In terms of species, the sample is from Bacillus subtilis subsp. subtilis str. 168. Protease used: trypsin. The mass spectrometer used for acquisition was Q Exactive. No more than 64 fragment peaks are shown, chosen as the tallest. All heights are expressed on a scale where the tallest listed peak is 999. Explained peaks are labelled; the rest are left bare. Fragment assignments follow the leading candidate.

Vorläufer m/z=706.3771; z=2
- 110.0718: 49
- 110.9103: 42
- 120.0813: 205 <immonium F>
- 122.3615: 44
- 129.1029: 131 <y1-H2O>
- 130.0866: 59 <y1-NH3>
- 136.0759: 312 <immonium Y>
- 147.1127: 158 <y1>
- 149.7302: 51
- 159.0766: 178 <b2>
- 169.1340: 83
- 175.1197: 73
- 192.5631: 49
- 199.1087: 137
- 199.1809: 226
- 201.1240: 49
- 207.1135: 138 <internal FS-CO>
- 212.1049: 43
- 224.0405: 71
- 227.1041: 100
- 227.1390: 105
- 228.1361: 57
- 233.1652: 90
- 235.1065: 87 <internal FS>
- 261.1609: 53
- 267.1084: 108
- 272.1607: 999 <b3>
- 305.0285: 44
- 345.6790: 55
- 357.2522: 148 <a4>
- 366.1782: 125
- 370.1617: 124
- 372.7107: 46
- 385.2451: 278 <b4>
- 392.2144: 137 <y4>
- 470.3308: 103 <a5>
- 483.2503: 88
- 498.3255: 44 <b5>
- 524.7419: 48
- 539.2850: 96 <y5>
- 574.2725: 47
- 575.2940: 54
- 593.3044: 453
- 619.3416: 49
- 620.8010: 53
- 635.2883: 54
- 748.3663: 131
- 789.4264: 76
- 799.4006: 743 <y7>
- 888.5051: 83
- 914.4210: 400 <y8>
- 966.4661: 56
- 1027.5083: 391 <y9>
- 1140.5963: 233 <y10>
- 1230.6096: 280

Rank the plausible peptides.
TGLLIDPYFSGTK
Certainty: 99%

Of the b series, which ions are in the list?
b2, b3, b4 and b5.

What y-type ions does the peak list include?
y1, y4, y5, y7, y8, y9 and y10.

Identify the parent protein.
Glycerol kinase (glpK, P18157), residues 127 to 139.